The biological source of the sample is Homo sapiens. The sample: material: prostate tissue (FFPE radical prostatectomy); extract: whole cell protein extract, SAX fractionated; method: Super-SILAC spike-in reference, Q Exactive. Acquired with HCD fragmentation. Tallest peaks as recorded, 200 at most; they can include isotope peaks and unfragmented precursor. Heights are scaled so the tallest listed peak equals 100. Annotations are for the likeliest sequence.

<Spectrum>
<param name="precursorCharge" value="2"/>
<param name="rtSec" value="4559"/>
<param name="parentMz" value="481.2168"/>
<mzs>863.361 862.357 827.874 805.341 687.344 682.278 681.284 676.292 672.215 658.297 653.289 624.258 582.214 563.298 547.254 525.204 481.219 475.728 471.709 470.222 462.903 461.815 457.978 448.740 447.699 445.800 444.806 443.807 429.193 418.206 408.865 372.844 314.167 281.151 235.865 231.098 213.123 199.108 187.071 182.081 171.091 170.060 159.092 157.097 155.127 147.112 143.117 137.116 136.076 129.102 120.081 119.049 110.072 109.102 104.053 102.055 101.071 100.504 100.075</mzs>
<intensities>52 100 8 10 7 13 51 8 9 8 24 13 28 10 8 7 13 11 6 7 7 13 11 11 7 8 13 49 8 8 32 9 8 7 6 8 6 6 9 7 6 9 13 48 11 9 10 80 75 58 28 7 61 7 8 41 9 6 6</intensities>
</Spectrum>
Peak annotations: {"182.08": "y1 +Y", "281.15": "y2 +V", "418.21": "y3 +H", "547.25": "y4 +E", "676.29": "y5 +E", "805.34": "y6 +E", "862.36": "y7 +G", "157.10": "b2 +VG", "681.28": "b6", "129.10": "a2", "653.29": "a6", "481.22": "precursor++", "187.07": "int. GE", "102.06": "imm E", "110.07": "imm H", "136.08": "imm Y", "863.36": "y7 M+1"}
Best match: VGEEEHVY [confident]
Modified residues: none
Molecular formula: C42H60N10O16
Calculated monoisotopic mass: 960.4189 Da
Precursor error: +0.2 ppm
Organism: Homo sapiens